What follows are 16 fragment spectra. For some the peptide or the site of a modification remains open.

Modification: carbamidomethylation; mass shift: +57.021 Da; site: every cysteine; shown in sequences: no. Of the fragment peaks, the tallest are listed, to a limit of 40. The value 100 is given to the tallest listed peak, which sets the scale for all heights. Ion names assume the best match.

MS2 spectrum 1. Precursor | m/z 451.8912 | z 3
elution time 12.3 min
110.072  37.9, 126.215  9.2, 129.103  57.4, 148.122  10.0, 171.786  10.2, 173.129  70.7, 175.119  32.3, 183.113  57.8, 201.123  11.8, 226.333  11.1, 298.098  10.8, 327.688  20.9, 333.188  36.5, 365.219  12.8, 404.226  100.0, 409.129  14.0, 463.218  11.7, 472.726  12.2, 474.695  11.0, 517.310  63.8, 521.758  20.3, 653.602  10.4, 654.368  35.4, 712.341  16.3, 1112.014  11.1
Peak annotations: -
Candidate: none found

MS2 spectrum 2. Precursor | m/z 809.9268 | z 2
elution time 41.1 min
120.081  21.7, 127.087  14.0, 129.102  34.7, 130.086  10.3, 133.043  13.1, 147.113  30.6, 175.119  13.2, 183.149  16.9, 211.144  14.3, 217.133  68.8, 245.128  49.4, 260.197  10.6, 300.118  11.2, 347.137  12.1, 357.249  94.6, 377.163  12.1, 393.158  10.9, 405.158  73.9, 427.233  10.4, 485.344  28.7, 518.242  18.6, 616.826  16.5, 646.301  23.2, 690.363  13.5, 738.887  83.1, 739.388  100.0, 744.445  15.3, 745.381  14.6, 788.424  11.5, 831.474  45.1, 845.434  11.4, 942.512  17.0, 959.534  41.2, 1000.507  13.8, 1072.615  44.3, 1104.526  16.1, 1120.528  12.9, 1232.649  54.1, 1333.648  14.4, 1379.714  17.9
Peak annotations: -
Candidate: no peptide assigned

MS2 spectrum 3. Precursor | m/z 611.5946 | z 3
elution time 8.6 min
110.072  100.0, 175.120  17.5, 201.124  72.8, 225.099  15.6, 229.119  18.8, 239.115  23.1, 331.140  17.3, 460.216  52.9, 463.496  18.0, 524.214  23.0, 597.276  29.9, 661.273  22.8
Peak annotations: 110.072 imm. H | 175.120 y(1)+ | 201.124 a(2)+ | 225.099 int(HS) | 229.119 b(2)+ | 239.115 int(TH) | 331.140 y(5)++ | 460.216 y(4)-CH4SO+ | 524.214 y(4)+ | 597.276 y(5)-CH4SO+ | 661.273 y(5)+
Candidate: DLTHSDSESSLHM(+15.99)SDR, probability 85%
Error: -1.3 ppm; Protein: Stromal interaction molecule 1 (Stim1, P70302)

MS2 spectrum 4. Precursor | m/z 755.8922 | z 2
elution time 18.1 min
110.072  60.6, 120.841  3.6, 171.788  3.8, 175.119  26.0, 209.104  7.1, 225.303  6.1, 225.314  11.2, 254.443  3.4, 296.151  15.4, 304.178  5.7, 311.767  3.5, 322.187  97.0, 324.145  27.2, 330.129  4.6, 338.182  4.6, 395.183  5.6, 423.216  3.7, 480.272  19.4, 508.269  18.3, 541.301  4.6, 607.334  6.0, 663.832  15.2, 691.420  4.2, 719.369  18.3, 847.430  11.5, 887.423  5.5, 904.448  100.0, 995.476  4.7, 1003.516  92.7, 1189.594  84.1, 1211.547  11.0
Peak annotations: -
Candidate: no peptide assigned

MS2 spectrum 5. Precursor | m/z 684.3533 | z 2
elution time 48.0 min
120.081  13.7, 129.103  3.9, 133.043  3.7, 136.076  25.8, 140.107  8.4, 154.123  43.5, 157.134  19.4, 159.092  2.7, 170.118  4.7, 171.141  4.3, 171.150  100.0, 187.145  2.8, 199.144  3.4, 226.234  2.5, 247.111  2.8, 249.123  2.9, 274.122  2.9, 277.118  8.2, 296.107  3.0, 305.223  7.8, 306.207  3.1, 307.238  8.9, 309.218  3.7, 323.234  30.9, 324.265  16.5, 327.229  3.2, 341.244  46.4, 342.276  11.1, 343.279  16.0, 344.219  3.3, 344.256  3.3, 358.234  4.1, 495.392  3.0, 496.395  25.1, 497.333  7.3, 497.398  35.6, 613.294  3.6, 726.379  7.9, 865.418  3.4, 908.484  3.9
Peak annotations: -
Candidate: no peptide assigned

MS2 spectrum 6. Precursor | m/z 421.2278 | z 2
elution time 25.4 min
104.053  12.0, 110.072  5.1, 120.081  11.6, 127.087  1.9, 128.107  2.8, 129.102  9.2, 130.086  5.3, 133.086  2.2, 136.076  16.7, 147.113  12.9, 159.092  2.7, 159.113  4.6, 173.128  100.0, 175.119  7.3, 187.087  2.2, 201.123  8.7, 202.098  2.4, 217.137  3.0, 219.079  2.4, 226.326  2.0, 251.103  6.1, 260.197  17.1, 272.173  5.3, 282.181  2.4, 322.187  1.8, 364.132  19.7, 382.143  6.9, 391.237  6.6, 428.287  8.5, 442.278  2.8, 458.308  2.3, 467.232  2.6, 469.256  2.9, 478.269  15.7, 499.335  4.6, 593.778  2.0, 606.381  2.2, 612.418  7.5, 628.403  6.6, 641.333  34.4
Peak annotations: 104.053 imm. M | 129.102 y(1)-H2O+ | 130.086 y(1)-NH3+ | 136.076 imm. Y | 147.113 y(1)+ | 173.128 a(2)+ | 201.123 b(2)+ | 219.079 int(SM) | 251.103 int(YS) | 260.197 y(2)+ | 364.132 int(YSM-H2O) | 382.143 int(YSM) | 391.237 y(3)+ | 478.269 y(4)+ | 641.333 y(5)+
Candidate: SLYSMIK, probability 85%
Error: -0.6 ppm

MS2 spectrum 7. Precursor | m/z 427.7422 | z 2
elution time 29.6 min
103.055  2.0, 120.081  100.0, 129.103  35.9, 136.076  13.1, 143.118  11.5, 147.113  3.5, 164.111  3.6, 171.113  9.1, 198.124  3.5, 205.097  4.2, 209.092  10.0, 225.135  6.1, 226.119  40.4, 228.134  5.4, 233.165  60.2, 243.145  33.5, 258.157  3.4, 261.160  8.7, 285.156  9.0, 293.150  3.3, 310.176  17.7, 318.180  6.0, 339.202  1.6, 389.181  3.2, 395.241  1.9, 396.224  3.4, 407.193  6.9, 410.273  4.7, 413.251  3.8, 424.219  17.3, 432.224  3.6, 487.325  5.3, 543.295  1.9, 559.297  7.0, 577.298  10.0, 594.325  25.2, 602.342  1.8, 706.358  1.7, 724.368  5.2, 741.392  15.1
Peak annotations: 120.081 imm. F | 136.076 imm. Y | 143.118 int(GI-CO) | 171.113 int(GI) | 205.097 int(FG) | 228.134 int(IN) | 233.165 a(2)+ | 243.145 int(NK) | 261.160 b(2)+ | 285.156 int(GIN) | 293.150 y(2)-NH3+ | 310.176 y(2)+ | 318.180 b(3)+ | 407.193 y(3)-NH3+ | 413.251 b(4)-H2O+ | 424.219 y(3)+ | 432.224 int(FGIN) | 577.298 y(5)-NH3+ | 594.325 y(5)+ | 724.368 y(6)-NH3+ | 741.392 y(6)+
Candidate: IFGINKY, probability 35%; else LFGINKY, probability 35%
I/L variants: identical fragment masses.

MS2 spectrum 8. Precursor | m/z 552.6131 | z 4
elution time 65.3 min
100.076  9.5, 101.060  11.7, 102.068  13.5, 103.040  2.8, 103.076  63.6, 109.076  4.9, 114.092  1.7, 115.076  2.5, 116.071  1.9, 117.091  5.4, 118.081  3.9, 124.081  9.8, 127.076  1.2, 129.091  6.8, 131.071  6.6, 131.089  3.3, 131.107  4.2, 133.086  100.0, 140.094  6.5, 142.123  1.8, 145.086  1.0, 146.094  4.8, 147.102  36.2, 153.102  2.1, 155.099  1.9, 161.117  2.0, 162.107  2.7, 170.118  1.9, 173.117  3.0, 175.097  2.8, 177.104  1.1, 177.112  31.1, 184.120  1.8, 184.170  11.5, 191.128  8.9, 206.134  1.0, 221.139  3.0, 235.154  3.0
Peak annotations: -
Candidate: no confident match

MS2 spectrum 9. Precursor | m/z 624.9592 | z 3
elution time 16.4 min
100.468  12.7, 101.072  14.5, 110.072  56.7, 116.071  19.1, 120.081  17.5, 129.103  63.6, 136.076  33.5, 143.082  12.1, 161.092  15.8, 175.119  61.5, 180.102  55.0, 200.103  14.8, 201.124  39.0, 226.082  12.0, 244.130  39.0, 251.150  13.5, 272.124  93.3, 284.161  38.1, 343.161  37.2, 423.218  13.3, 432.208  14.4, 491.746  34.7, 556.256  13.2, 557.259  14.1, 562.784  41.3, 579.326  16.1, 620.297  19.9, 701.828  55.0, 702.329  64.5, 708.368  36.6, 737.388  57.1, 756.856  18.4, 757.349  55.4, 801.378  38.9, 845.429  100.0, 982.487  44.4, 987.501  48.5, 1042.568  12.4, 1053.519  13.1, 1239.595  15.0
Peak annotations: -
Candidate: none found

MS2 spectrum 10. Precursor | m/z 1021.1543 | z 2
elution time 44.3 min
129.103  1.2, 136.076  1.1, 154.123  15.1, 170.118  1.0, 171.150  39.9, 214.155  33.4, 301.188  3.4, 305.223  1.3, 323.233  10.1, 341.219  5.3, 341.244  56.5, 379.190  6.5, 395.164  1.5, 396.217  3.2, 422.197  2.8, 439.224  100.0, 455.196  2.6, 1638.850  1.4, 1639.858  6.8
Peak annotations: -
Candidate: none found

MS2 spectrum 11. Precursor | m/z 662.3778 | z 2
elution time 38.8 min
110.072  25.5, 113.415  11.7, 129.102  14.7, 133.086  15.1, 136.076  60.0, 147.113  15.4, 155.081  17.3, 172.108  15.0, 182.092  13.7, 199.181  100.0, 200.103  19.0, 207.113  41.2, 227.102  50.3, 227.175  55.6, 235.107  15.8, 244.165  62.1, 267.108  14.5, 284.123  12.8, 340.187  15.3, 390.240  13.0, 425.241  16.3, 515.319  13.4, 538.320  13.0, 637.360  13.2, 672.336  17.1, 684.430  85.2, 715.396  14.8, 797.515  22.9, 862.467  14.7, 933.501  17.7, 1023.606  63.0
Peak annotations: 129.102 y(1)-H2O+ | 147.113 y(1)+ | 172.108 a(2)+ | 182.092 b(2)-H2O+ | 200.103 b(2)+ | 284.123 b(3)-NH3+ | 340.187 int(PEI) | 425.241 int(PDIV) | 538.320 int(PDIVL) | 684.430 y(6)+ | 797.515 y(7)+ | 1023.606 y(9)+
Candidate: QATPEIPDIVLK, probability 90%
Error: -2.7 ppm; Protein: Transport and Golgi organization protein 1 homolog (Mia3, Q8BI84)

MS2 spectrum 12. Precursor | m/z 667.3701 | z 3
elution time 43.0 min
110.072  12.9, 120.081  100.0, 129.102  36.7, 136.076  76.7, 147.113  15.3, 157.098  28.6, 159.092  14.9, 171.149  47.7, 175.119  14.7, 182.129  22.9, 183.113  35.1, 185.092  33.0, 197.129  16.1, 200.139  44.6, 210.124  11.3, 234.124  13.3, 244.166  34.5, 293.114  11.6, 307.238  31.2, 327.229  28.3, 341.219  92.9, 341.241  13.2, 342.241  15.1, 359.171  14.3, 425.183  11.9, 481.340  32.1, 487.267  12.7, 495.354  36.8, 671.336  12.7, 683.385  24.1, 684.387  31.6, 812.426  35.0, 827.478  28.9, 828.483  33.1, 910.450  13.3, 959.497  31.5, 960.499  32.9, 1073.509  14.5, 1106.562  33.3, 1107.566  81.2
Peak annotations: 120.081 imm. F | 129.102 y(1)-H2O+ | 136.076 imm. Y | 147.113 y(1)+ | 157.098 a(2)+ | 185.092 b(2)+ | 244.166 y(2)+ | 341.219 y(3)+ | 359.171 int(PNF) | 487.267 int(PNFK) | 827.478 y(7)+
Candidate: SPVASIVYELNPNFKPPK, probability 60%

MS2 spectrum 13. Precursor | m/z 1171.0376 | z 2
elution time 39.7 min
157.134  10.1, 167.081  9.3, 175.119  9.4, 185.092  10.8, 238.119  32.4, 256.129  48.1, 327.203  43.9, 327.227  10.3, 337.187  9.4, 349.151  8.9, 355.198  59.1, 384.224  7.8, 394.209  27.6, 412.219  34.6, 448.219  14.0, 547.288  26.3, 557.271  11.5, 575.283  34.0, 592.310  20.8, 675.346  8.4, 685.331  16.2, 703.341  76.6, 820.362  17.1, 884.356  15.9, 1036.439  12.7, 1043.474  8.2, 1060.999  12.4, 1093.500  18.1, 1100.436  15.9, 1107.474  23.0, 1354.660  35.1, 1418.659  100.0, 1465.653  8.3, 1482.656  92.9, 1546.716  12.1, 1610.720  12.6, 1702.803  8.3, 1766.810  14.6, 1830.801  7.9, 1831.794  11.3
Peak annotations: -
Candidate: unknown

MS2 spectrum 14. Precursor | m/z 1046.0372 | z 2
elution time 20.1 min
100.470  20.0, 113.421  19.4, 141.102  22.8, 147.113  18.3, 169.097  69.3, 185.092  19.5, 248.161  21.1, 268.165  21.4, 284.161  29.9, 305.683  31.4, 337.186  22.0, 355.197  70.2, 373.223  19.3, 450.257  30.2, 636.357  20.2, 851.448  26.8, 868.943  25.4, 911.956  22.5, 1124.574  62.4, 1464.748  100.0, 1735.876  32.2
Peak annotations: -
Candidate: no confident match

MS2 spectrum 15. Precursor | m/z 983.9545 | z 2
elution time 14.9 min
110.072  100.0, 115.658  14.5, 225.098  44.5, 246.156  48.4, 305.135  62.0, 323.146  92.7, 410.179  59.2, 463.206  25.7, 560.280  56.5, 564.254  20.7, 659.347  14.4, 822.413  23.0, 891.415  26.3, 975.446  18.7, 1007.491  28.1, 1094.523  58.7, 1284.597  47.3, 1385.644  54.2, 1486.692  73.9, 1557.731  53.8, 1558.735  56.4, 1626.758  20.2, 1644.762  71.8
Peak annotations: -
Candidate: no confident match

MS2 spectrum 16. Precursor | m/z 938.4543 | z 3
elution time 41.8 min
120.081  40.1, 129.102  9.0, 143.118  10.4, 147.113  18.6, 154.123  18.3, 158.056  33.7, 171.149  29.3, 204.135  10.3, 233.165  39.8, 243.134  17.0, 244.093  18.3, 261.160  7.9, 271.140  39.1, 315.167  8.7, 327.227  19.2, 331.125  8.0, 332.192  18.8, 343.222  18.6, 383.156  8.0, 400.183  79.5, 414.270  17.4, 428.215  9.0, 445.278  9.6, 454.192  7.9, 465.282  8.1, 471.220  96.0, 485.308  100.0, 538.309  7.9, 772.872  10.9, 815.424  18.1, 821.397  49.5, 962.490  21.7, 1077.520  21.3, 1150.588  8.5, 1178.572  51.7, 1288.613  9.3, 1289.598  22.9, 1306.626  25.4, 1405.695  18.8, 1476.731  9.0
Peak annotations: -
Candidate: not identified

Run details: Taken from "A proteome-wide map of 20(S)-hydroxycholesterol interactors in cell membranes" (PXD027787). The origin of the sample is Mus musculus. A biotinylated, photoreactive chemoproteomics probe mimicking the osteogenic oxysterol 20(S)-hydroxycholesterol was used to map its protein interactors in membranes of living mouse fibroblasts. Probe pulldowns with competition by 20(S)-hydroxycholesterol and related sterols were quantified by TMT multiplexing or label-free analysis. Sample conditions: strain: NIH3T3; material: cell lysate; extract: biotinylated 20(S)-hydroxycholesterol probe pulldown. Proteins were digested with trypsin. Fragmentation technique: HCD.